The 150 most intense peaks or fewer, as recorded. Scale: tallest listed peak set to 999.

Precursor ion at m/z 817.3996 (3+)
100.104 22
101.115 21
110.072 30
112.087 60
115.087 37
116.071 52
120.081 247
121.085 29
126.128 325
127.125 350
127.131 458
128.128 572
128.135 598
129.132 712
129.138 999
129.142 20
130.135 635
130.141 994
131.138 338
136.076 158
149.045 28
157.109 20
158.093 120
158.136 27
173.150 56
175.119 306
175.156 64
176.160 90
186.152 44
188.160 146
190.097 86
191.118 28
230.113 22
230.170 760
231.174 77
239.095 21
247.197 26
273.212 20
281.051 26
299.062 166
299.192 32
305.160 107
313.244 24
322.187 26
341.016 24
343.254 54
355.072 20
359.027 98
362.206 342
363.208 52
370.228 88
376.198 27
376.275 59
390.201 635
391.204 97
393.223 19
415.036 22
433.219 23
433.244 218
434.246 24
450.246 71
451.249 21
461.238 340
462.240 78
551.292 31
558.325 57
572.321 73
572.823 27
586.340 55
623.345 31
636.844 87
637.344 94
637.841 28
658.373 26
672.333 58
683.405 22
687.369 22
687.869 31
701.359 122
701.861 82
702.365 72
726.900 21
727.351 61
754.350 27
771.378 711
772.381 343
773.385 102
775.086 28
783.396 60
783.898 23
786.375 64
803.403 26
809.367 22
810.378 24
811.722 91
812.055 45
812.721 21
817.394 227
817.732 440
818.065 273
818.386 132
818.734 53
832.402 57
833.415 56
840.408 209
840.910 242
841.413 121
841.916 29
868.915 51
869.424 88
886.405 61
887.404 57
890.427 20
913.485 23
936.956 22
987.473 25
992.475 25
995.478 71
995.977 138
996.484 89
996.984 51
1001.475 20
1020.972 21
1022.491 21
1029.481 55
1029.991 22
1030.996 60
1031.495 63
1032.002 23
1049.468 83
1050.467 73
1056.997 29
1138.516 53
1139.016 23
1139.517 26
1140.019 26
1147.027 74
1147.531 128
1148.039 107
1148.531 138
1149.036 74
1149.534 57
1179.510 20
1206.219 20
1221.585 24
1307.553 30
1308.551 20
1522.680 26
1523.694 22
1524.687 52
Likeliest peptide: (+229.16)-C(+57.02)APNNK(+229.16)EEYN(+0.98)GYTGAFR (prob. 99%)
Modifications: a TMT 6/10/11-plex tag on the N-terminus, carbamidomethylation on C1, a TMT 6/10/11-plex tag on K6 and deamidation on N10
Molecular formula: C101[13C]8H162N26[15N]2O34S
Mass error: +1.3 ppm
Intensity explained: 82%
Backbone bonds with an ion: 15 of 16
Neutral mass: 2449.177 Da
Residues whose order the peaks leave open: P3-N4
Fragment ions: 112.087 is Imm-R-NH3; 120.081 is Imm-F; 121.085 is Imm-F isotope; 126.128 is reporter; 127.125 is reporter; 127.131 is reporter; 128.128 is reporter; 128.135 is reporter; 129.132 is reporter; 129.138 is reporter; 129.142 is reporter; 130.135 is reporter; 130.141 is reporter; 131.138 is reporter; 136.076 is Imm-Y; 157.109 is y1-H2O; 158.093 is y1-NH3; 175.119 is y1; 230.113 is internal-TGA; 230.170 is whole tag; 231.174 is whole tag isotope; 305.160 is y2-NH3; 322.187 is y2; 362.206 is a1; 363.208 is a1 isotope; 376.198 is y3-NH3; 390.201 is b1; 391.204 is b1 isotope; 393.223 is y3; 433.219 is y4-NH3; 433.244 is a2; 434.246 is a2 isotope; 450.246 is y4; 451.249 is y4 isotope; 461.238 is b2; 462.240 is b2 isotope; 551.292 is y5; 572.321 is b6++; 572.823 is b6++ isotope; 636.844 is b7++; 637.344 is b7++ isotope; 637.841 is b7++ 2nd isotope; 672.333 is b4; 683.405 is internal-PNNK(+229.16); 701.359 is b8++; 701.861 is b8++ isotope; 702.365 is b8++ 2nd isotope; 754.350 is y7-NH3; 771.378 is y7; 772.381 is y7 isotope; 773.385 is y7 2nd isotope; 786.375 is b5; 811.722 is prec-NH3+++; 812.055 is prec-NH3+++ isotope; 817.394 is prec+++; 817.732 is prec+++ isotope; 818.065 is prec+++ 2nd isotope; 840.408 is b10++; 840.910 is b10++ isotope; 841.413 is b10++ 2nd isotope; 841.916 is b10++ 3rd isotope; 868.915 is b11++; 869.424 is b11++ isotope; 886.405 is y8; 887.404 is y8 isotope; 995.478 is y15++; 995.977 is y15++ isotope; 996.484 is y15++ 2nd isotope; 996.984 is y15++ 3rd isotope; 1020.972 is b14-NH3++; 1022.491 is y16-NH3++; 1029.481 is b14++; 1029.991 is b14++ isotope; 1030.996 is y16++; 1031.495 is y16++ isotope; 1032.002 is y16++ 2nd isotope; 1049.468 is y9; 1050.467 is y9 isotope; 1307.553 is y11; 1308.551 is y11 isotope

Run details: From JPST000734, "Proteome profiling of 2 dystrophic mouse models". Material from Mus musculus was analysed. Digested with trypsin. Instrument: Q Exactive (fragmentation by HCD).